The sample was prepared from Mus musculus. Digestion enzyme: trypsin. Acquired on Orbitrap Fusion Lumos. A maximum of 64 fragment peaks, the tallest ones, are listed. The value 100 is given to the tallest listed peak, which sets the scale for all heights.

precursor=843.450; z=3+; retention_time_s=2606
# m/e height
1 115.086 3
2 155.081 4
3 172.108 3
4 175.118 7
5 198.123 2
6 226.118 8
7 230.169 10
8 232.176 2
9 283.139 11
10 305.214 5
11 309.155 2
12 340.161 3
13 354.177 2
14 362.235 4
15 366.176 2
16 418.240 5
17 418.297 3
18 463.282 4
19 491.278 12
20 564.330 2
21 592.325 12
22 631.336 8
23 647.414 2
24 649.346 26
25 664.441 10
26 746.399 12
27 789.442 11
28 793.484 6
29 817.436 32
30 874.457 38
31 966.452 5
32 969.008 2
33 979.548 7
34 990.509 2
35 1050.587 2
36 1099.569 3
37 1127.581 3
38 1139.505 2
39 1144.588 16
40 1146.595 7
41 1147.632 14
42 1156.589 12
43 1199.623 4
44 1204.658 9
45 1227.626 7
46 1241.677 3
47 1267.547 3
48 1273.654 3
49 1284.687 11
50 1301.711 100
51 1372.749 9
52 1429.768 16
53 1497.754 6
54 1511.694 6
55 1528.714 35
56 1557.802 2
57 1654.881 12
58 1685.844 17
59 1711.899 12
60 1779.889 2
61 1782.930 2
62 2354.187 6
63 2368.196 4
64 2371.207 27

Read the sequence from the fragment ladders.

Neutral precursor mass: 2527.328 Da, from m/z 843.450 at charge 3+.

y-ion ladder, read starting at the C-terminus, from H2O plus a proton (19.018):
y1 175.118: +156.100 = R
y3 664.441: +489.323 = a gap that could be G + K(+304.21)
y4 793.484: +129.043 = E
y ion 979.548: +186.064 = a gap that could be W, or A + D, or E + G
y ion 1050.587: +71.039 = A
y ion 1147.632: +97.045 = P
y ion 1204.658: +57.026 = G
y ion 1301.711: +97.053 = P
y ion 1372.749: +71.038 = A
y ion 1429.768: +57.019 = G
y ion 1654.881: +225.113 = a gap that could be P + Q
y ion 1711.899: +57.018 = G
y ion 1782.930: +71.031 = A
Beyond the last y ion, up to the whole peptide (MH+): 745.41 = a gap of unknown composition

b series read N-terminus first; origin at a proton (1.007):
b1 362.235: +361.228 = G with the terminal +304.21
b2 491.278: +129.043 = E
b3 592.325: +101.047 = T
b4 649.346: +57.021 = G
b5 746.399: +97.053 = P
b6 817.436: +71.037 = A
b7 874.457: +57.021 = G
b9 1099.569: +225.112 = a gap that could be P + Q
b10 1156.589: +57.020 = G
b11 1227.626: +71.037 = A

So far the sequence reads (tmtpro)-GETGPAG[225.112]GAPGPA[186.064]E[489.323]R, with masses in place of the unread parts.

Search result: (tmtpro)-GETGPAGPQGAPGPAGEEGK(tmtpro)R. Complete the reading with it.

225.112 Da is PQ, whose residues add up to 225.111.
186.064 Da is GE, whose residues add up to 186.064.
489.323 Da is GK(tmtpro), whose residues add up to 489.324.
Total: 2527.328 Da calculated, 2527.328 Da from the precursor.

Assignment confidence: high
Ion assignments: int GP at 155.08; y1 at 175.12; int PQ-CO at 198.12; int PQ at 226.12; int GPQ at 283.14; intact tag at 305.21; int GPQG at 340.16; int AGPQ at 354.18; b1 at 362.24; a2 at 463.28; b2 at 491.28; a3 at 564.33; b3 at 592.33; b4-H2O at 631.34; y3-NH3 at 647.41; b4 at 649.35; y3 at 664.44; b5 at 746.40; a6 at 789.44; y4 at 793.48; b6 at 817.44; b7 at 874.46; y18++ at 969.01; y6 at 979.55; y7 at 1050.59; b9 at 1099.57; y8 at 1147.63; b10 at 1156.59; y9 at 1204.66; b11 at 1227.63; y10-NH3 at 1284.69; y10 at 1301.71; y11 at 1372.75; y12 at 1429.77; y14 at 1654.88; y15 at 1711.90; y16 at 1782.93